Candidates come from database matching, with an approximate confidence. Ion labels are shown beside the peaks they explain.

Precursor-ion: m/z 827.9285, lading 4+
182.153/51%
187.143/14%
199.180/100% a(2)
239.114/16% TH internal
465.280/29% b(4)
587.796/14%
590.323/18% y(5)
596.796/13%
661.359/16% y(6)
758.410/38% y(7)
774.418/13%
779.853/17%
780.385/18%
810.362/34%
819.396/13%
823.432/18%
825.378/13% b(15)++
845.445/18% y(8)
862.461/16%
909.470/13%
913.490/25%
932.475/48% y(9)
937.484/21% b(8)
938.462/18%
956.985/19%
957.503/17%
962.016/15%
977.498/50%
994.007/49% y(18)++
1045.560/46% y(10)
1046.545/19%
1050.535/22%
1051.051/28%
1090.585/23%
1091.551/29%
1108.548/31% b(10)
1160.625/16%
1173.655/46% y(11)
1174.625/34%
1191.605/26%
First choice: IITHPNFNGNTLDN[-17.0265]DIM[+15.9949]LIKLSSPATLNSR
Assignment confidence: long shot

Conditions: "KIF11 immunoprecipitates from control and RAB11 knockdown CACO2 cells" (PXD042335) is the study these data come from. The specimen is from Homo sapiens. Sample details: strain: Caco2; material: cell lysate immunoprecipitate. The proteins were cleaved with trypsin. Measured on Q Exactive HF (HCD).